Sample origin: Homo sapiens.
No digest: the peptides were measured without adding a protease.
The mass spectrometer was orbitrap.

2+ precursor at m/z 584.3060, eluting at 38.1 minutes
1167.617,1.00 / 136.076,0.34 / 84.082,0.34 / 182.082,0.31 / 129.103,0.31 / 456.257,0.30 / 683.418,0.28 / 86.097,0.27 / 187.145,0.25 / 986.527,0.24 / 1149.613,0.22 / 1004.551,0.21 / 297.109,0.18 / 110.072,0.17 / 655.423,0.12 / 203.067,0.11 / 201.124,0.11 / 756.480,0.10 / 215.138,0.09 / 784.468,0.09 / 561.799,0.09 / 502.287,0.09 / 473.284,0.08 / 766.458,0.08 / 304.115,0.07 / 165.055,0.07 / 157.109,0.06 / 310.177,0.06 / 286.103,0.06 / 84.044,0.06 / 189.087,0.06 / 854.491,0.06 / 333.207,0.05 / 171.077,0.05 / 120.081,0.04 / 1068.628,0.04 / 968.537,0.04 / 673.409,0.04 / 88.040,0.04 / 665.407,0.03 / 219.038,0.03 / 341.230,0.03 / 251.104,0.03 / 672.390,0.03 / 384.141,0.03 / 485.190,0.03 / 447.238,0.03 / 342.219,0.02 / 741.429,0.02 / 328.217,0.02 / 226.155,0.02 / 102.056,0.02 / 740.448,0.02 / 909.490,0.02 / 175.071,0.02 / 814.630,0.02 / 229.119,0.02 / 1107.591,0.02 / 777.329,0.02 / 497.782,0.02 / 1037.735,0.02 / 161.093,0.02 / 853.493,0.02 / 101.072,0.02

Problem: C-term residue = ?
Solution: That is tyrosine (Y).

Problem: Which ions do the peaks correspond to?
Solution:
  182.08 y_1
  297.11 y_2
  384.14 y_3
  485.19 y_4
  341.23 b_3
  456.26 b_4
  683.42 b_6
  784.47 b_7
  986.53 b_9
  665.41 b_6-H2O
  333.21 b_6-H2O^2+
  766.46 b_7-H2O
  853.49 b_8-H2O
  655.42 a_6
  286.10 int TSD-H2O
  304.12 int TSD
  84.08 imm K-NH3
  86.10 imm L/I
  88.04 imm D
  136.08 imm Y

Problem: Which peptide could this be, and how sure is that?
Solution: RALDKVTSDY
Assignment confidence: 99%

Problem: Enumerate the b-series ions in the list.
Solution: b3, b4, b6, b7 and b9.